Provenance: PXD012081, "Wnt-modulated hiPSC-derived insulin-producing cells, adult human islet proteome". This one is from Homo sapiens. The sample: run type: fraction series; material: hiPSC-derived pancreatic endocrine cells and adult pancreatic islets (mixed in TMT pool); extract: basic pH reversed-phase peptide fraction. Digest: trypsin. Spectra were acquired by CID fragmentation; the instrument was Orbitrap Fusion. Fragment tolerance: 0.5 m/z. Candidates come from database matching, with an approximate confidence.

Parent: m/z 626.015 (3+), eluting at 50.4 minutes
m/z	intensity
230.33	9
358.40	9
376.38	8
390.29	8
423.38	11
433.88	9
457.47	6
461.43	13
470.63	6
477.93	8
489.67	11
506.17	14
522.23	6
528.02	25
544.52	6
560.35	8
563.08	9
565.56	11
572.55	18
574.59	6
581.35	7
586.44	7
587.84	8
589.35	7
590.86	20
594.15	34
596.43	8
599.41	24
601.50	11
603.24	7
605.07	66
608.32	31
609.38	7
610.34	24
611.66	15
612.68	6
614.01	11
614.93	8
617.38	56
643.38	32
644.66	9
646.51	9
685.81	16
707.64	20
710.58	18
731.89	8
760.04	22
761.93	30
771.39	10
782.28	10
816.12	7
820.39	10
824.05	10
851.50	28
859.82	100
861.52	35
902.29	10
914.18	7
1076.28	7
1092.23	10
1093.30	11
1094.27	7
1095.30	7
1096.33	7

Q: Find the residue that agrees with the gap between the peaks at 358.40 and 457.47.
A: The match is valine (V): gap 99.07, residue mass 99.07.

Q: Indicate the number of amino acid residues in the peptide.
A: 12 residues.

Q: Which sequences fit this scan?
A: {"[+229.1629]-QVADQMWQAGK[+229.1629]R": "99%"}

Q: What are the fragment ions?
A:
- b1, 358.40
- b2, 457.47
- y3, 589.35
- y8^2+, 617.38
- b4, 643.38
- b9^2+, 644.66
- y10^2+, 710.58
- y11^2+, 760.04
- b5, 771.39
- b11^2+, 851.50
- b6, 902.29

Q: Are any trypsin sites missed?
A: It contains 1, located after K11.

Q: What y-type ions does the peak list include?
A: y3, y8, y10 and y11.

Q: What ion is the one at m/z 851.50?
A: The peak at m/z 851.50 comes from b11^2+, that is, the first 11 residues (QVADQMWQAGK), charge 2+.